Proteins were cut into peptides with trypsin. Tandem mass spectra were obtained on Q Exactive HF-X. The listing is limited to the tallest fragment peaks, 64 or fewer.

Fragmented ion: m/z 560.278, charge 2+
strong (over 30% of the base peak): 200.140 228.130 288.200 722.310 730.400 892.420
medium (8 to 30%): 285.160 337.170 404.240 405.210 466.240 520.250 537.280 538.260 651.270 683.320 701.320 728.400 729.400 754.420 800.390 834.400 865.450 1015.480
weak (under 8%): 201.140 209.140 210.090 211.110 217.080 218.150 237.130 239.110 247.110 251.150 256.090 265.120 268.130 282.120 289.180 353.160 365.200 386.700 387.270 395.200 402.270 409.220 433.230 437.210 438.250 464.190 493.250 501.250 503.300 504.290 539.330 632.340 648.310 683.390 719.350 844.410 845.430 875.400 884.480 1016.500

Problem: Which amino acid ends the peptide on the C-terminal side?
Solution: The residue is arginine (R).

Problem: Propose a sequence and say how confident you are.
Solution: NIGIAMDTER 0.98

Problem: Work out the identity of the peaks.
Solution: 200.140 a2, 211.110 b2-17, 217.080 DT internal, 228.130 b2, 268.130 b3-17, 285.160 b3, 405.210 y3, 651.270 y5, 722.310 y6, 875.400 y8-17, 892.420 y8